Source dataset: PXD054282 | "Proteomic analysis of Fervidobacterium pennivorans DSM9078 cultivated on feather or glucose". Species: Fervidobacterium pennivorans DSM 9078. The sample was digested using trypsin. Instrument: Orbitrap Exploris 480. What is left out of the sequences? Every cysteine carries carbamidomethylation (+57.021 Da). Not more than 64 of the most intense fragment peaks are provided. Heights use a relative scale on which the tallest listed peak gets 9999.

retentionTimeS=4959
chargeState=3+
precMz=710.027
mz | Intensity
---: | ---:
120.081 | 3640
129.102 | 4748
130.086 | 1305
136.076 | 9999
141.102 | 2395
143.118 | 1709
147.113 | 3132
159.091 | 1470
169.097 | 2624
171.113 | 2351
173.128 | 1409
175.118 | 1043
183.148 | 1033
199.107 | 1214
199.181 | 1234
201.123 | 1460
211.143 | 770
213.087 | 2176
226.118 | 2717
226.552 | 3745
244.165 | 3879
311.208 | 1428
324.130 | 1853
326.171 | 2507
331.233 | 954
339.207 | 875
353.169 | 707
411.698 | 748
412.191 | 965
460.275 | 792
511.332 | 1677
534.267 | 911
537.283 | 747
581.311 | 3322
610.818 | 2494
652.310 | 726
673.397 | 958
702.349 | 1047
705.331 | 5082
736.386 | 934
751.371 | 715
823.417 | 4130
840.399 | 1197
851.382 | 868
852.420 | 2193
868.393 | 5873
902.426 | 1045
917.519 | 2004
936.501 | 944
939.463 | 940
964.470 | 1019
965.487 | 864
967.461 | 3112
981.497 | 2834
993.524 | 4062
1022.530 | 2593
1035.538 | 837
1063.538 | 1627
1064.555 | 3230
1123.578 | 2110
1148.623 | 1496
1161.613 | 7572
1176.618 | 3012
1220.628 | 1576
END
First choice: AHDPLNGYVPAGISFEEALK 0.99
Modifications: none | Formula: C97H146N24O30 | Calculated mass: 2127.0637 Da | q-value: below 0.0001 | Taxon: Fervidobacterium pennivorans | Precursor neutral mass: 2127.059 Da | Cleavage: one end was not made by the enzyme | Residues whose order the peaks leave open: A1-D3, P4-L5, N6-G7, F15-E16, A18-L19
Peak labels: immonium Y 136.076 | y11+ 1161.613 | b8+ 868.393 | b7+ 705.331 | y1-H2O+ 129.102 | y7+ 823.417 | y9+ 993.524 | immonium F 120.081 | y11++ 581.311 | y10+ 1064.555 | y1+ 147.113 | b9+ 967.461 | int PAG 226.118 | int PA 169.097 | int DPL 326.171 | int PA-CO 141.102 | int GI 171.113 | int DP 213.087 | b3+ 324.130 | int GI-CO 143.118 | int IS 201.123 | int IS-CO 173.128 | y1-NH3+ 130.086 | a8+ 840.399 | int PL-CO 183.148 | y3+ 331.233 | y8+ 936.501 | a9+ 939.463 | y6+ 736.386 | b5+ 534.267 | y4+ 460.275 | int PL 211.143 | b7++ 353.169